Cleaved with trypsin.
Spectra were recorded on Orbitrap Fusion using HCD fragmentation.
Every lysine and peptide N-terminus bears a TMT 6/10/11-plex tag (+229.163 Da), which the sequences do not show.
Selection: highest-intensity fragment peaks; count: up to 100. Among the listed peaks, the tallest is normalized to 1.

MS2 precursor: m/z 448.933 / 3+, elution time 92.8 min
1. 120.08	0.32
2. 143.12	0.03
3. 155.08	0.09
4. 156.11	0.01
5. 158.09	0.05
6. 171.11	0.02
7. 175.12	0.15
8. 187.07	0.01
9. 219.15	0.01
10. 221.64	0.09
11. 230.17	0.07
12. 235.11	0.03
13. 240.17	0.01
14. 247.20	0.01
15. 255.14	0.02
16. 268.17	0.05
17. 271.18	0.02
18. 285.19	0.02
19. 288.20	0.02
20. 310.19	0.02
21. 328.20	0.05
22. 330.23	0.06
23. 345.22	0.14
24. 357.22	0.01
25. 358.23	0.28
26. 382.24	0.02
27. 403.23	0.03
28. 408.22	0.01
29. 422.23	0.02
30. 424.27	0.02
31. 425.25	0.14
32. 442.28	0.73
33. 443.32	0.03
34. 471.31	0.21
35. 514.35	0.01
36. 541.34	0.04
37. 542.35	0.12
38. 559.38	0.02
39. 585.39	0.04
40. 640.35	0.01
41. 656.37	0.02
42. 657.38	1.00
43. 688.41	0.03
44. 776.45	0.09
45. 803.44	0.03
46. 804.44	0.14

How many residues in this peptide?
A total of 10 residues.

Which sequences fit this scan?
QLADFVPGLR, probability 99%

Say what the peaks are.
120.08,Imm-F
143.12,internal-GL-CO
155.08,internal-PG
158.09,y1-NH3
171.11,internal-GL
175.12,y1
187.07,internal-AD
221.64,y4++
230.17,cleaved tag
268.17,internal-PGL
271.18,y5++
288.20,y2
328.20,y3-NH3
330.23,a1
345.22,y3
358.23,b1
424.27,y4-H2O
425.25,y4-NH3
442.28,y4
443.32,a2
471.31,b2
514.35,a3
541.34,y5
542.35,b3
640.35,b4-NH3
657.38,b4
688.41,y6
776.45,a5
803.44,y7
804.44,b5

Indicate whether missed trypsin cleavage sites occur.
Missed cleavages: none.

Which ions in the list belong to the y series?
y1, y2, y3, y4, y5, y6 and y7.

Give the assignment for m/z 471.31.
It is b2 at m/z 471.31: the first 2 residues (QL), charge 1+.

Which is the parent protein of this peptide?
C-1-tetrahydrofolate synthase, cytoplasmic (pug, O96553), residues 64 to 73; it is shared, with other genes numbering 2.